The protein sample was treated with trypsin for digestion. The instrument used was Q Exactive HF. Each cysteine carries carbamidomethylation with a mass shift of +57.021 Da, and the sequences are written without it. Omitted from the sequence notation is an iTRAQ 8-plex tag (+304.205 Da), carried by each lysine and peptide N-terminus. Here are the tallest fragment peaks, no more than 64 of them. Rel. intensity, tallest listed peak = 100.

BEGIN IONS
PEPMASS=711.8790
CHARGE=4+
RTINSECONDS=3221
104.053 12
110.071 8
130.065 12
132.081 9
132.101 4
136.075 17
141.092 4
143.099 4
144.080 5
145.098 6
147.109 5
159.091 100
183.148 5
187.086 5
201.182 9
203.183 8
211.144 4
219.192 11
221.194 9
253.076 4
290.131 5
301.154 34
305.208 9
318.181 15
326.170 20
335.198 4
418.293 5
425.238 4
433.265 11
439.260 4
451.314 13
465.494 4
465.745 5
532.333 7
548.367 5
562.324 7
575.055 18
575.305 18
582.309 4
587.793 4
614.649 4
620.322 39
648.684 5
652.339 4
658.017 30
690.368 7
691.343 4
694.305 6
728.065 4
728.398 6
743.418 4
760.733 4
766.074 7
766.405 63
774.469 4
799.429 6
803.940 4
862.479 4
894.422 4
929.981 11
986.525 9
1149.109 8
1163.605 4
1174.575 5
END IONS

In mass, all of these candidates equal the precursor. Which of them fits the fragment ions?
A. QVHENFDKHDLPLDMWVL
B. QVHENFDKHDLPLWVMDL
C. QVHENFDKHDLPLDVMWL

Best fit: C
Matching b and y ions: 15 for A, 13 for B and 17 for C.

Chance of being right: 0.99
What each peak is:
y1	132.10
y2	318.18
y8	986.53
b1	433.27
b2	532.33
b3++	335.20
b7	1174.58
b7++	587.79
b8++	803.94
b10++	929.98
b10+++	620.32
b11+++	658.02
b12+++	690.37
b13+++	728.07
b14++	1149.11
b14+++	766.41
b15+++	799.43
internal LP-CO	183.15
internal LP	211.14
internal DLP	326.17
internal PLDV	425.24
immonium M	104.05
immonium H	110.07
immonium W	159.09
b13+++ 13C	728.40